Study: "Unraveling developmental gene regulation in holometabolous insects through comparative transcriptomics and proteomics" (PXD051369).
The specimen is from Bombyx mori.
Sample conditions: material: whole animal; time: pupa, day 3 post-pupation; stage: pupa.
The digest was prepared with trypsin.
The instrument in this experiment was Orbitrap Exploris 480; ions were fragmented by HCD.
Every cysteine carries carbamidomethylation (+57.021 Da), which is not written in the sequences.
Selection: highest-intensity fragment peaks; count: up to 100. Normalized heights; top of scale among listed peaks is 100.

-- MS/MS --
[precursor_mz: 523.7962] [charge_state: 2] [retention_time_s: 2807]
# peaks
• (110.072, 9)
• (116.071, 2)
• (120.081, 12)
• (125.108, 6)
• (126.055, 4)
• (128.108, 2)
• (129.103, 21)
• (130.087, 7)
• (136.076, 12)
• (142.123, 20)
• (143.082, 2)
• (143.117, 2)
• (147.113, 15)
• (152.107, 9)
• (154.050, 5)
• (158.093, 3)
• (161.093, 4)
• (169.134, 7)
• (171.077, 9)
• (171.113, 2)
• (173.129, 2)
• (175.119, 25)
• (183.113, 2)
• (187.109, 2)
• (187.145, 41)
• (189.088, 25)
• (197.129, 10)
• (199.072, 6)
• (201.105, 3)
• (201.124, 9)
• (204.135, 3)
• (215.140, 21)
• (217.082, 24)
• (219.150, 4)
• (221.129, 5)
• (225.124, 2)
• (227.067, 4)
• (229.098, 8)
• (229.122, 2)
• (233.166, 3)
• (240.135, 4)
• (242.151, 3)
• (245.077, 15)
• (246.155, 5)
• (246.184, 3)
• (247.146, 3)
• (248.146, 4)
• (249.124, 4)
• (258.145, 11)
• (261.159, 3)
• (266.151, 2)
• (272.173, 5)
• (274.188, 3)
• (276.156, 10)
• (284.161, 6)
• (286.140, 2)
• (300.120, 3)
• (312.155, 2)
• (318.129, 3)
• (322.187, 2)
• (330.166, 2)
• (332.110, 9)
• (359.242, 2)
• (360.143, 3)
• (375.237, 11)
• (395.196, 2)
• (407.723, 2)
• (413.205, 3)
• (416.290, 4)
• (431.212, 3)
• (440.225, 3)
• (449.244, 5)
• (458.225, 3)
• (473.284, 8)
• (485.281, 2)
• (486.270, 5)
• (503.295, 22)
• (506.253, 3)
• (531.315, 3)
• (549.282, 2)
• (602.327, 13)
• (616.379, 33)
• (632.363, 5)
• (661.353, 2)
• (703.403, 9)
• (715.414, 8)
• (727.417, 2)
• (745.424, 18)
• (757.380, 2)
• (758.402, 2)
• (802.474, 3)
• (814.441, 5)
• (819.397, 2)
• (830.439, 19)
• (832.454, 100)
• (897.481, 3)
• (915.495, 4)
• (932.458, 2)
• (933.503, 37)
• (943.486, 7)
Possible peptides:
* LTSELQTVR	99%
Molecular formula: C44H79N13O16
Calculated mass: 1045.5768 Da
Intensity explained: 55%
Bonds covered: 8 of 8
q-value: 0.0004
Peak annotations: y7 = 832.454, a2 = 187.145, y8 = 933.503, y5 = 616.379, int. TS = 189.088, y1 = 175.119, int. SE = 217.082, y4 = 503.295, b2 = 215.140, y6 = 745.424, y3 = 375.237, b2-H2O = 197.129, int. TS-H2O = 171.077, int. TV = 201.124, b3-H2O = 284.161, int. SE-H2O = 199.072, y7-H2O = 814.441, y4-NH3 = 486.270, y8-H2O = 915.495, int. TS-CO = 161.093, int. TSE-H2O = 300.120, y1-NH3 = 158.093, y2 = 274.188, b4-H2O = 413.205, int. TSE = 318.129, int. SELQ = 458.225, int. LQ = 242.151, b4 = 431.212, y6-H2O = 727.417, int. SEL-H2O = 312.155, int. SEL = 330.166, int. TV-H2O = 183.113, y7-H2O 2+ = 407.723, int. TV-CO = 173.129, y4-H2O = 485.281